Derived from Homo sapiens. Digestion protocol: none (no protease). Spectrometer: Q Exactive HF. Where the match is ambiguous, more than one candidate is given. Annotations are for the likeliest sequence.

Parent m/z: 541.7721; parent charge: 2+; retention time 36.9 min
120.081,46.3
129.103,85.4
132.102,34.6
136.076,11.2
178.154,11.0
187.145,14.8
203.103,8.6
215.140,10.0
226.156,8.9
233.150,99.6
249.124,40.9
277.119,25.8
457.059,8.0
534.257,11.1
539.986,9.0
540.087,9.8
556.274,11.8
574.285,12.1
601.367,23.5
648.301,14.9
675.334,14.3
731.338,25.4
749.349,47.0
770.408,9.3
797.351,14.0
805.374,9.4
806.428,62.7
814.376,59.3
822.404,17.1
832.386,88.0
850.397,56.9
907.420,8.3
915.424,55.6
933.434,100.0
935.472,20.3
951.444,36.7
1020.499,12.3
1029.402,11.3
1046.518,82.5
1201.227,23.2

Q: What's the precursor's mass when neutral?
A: A neutral mass of 1081.530 Da follows from (m/z − 1.00728) × 2.

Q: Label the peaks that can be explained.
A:
132.102 y1 +I
233.150 y2 +T
806.428 y7
935.472 y8 +E
277.119 b2 +FE
534.257 b4 +KE
648.301 b5 +N
749.349 b6 +T
850.397 b7 +T
951.444 b8 +T
215.140 y2-H2O
731.338 b6-H2O
832.386 b7-H2O
933.434 b8-H2O
249.124 a2
822.404 a7
203.103 internal TT
120.081 Imm-F

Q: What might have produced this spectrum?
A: FEKENTTTI
ID confidence: confident

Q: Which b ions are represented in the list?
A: b2, b4, b5, b6, b7 and b8.

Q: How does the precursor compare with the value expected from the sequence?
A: From the calculated m/z, 541.7719, an error of +0.5 ppm follows.

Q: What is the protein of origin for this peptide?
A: Kinetochore-associated protein 1 (KNTC1, P50748), residues 711 to 719.